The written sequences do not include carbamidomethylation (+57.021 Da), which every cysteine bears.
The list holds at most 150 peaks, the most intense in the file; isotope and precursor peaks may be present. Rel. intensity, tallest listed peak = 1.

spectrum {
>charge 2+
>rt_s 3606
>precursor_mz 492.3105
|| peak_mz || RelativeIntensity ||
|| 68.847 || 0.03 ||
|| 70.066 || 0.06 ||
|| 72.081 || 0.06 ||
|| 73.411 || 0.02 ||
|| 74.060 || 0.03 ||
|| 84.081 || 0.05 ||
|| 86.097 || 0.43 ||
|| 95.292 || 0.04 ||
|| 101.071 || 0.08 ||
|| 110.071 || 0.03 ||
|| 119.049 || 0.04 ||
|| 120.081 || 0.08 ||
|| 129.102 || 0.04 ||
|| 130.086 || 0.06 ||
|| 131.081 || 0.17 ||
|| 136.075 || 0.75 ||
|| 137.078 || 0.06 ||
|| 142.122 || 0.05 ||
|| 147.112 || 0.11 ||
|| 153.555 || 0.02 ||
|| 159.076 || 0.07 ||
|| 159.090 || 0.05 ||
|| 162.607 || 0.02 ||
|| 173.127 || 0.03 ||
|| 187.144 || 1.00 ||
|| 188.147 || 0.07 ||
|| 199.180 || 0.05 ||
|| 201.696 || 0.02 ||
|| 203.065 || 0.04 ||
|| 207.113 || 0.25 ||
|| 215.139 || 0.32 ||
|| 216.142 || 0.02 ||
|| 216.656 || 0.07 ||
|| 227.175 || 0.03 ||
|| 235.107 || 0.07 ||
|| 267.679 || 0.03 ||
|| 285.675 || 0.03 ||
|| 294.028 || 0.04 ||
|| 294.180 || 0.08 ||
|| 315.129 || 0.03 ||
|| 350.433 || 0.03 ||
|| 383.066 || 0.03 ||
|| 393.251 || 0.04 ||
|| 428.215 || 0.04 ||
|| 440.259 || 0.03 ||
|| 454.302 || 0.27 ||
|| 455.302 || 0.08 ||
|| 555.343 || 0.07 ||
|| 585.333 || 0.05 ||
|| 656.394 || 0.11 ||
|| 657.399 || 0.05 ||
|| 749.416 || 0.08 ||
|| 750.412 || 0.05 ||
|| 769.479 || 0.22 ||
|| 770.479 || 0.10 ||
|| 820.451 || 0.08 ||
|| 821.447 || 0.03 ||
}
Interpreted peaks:
187.144  a2
86.097  immonium L/I
215.139  b2
454.302  y4
769.479  y7
147.112  y1
656.394  y6
770.479  y7 M+1
455.302  y4 M+1
188.147  a2 M+1
555.343  y5
70.066  immonium P
130.086  y1-17
657.399  y6 M+1
84.081  immonium K-17
199.180  II-28 internal
129.102  y1-18
227.175  II internal
74.060  a1
216.142  b2 M+1
Possible identities:
* TIITTPPLK	0.99
Chemical formula: C46H82N10O13 | Monoisotopic mass: 982.6063 Da | From protein: Apolipoprotein B-100 (APOB, P04114) | Position in protein: 3140-3148 | Cleavage: one end was not made by the enzyme | Order not shown by the fragments: T1-I2, P6-L8

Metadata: Taxonomy: Homo sapiens. Wound fluid proteins separated by gel; gel regions excised, reduced, alkylated, in-gel trypsin digested; retention time peptide standards spiked; nano-LC with trap column, 90 min gradient; Q Exactive HF data-dependent acquisition, label-free. Recorded for this sample: material: wound fluid; clinical group: fingertip amputation wound; treatment: silicone finger cap. The peptides come from proteins digested with trypsin. What were the spectra measured on? Q Exactive HF.